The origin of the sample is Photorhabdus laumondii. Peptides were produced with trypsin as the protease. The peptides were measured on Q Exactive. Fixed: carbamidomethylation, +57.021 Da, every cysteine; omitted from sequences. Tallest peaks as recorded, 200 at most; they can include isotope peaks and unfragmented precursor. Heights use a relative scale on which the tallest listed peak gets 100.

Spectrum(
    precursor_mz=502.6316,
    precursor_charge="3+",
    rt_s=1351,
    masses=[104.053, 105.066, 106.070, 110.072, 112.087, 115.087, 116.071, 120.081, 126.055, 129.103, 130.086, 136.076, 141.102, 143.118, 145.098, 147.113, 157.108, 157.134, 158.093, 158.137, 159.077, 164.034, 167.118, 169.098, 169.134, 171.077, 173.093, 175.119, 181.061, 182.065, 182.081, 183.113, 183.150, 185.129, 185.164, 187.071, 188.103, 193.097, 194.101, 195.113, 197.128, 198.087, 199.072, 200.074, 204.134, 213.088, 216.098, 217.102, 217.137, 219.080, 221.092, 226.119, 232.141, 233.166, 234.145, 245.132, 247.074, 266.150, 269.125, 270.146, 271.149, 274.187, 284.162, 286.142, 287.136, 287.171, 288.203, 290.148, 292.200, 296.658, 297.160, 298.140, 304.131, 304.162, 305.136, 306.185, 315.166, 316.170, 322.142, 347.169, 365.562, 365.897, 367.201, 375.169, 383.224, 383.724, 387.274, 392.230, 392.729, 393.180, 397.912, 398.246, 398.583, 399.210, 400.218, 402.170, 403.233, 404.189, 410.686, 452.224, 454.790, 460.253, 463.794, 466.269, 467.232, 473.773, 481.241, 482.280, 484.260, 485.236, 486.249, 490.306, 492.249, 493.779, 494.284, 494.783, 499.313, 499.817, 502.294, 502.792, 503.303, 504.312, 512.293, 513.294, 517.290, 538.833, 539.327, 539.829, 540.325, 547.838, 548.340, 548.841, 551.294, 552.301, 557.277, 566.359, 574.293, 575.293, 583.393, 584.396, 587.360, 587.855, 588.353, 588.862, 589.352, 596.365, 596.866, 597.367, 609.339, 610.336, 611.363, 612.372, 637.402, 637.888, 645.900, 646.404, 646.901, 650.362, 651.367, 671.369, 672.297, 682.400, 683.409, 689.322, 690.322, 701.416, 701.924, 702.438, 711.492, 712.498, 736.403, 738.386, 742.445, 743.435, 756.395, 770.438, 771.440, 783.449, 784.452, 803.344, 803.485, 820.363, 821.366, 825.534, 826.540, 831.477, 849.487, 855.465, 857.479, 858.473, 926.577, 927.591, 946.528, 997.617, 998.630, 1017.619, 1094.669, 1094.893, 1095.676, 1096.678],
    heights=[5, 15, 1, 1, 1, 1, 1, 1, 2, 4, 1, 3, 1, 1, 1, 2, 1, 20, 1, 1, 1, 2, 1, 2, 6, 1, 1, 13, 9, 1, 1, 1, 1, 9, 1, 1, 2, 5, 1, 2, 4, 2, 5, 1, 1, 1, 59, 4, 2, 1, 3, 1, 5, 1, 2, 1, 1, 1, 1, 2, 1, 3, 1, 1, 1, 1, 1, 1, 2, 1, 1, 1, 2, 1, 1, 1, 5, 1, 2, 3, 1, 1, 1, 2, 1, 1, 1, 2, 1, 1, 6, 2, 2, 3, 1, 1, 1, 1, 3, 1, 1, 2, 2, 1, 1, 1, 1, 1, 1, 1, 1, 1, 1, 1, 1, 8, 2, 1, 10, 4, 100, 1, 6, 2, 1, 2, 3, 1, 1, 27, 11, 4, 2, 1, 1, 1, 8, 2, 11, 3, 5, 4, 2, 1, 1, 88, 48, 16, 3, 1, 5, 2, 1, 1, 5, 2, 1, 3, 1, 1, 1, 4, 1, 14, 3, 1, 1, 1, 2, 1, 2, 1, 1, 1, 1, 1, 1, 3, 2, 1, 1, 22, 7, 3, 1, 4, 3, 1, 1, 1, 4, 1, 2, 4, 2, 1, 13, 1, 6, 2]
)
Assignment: SQVPPATNKPVVLR
Confidence in the match: 0.99
Runners-up: n/a
Bonds covered: 11 of 13; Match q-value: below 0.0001; Protein: 3-hydroxy-5-phosphonooxypentane-2,4-dione thiolase (lsrF, Q7N2D6); Location: 94-107; Protein's organism: Photorhabdus laumondii; Stretches of unproven order: S1-Q2, P10-V11
Fragment ions:
ion	m/z
y11++	596.37
b2	216.10
y11++ isotope	596.87
y10++	547.84
y11++ 2nd isotope	597.37
y10	1094.67
y1	175.12
y10++ isotope	548.34
y5	583.39
int VP-CO	169.13
y11+++	397.91
y10 isotope	1095.68
y12++	645.90
b3	315.17
y11-H2O++	587.36
b2-NH3	199.07
int VP	197.13
b2 isotope	217.10
y11-H2O++ isotope	587.86
y9	997.62
y8	926.58
y10++ 2nd isotope	548.84
y5 isotope	584.40
int PPATNK	609.34
y7	825.53
y10-NH3++	539.33
y5++	292.20
y12++ isotope	646.40
y10-H2O++	538.83
y8++	463.79
y6	711.49
y9++	499.31
y11-H2O++ 2nd isotope	588.35
a2	188.10
b2-H2O	198.09
y10 2nd isotope	1096.68
int PA	169.10
y11+++ isotope	398.25
int PP	195.11
y11+++ 2nd isotope	398.58
y9 isotope	998.63
int PAT	270.15
int PA-CO	141.10
y9++ isotope	499.82
int AT	173.09
int PPA	266.15
y8 isotope	927.59
b3-H2O	297.16
y1-NH3	158.09
int PPAT	367.20
immonium R-NH3	112.09
y13-NH3++	701.42
y3	387.27
int AT-CO	145.10
y1-H2O	157.11
int PPATNK isotope	610.34
int PP-CO	167.12
y10-NH3++ isotope	539.83
y7 isotope	826.54
y12++ 2nd isotope	646.90
b3 isotope	316.17
y2	288.20
int ATN	287.14
y8-H2O++	454.79
y10-NH3++ 2nd isotope	540.33
int ATN-H2O	269.13
y13-NH3++ isotope	701.92
a3	287.17
b2-NH3 isotope	200.07
int PPATN	481.24
y11-H2O++ 3rd isotope	588.86
y9-H2O++	490.31
y6 isotope	712.50
b3-NH3	298.14
b5-NH3	492.25
Likely co-fragmented peptide: RIYGVLER (2+), giving y2 304.16, b5 589.35, b6 702.44, y6 736.40, b7 831.48, y7 849.49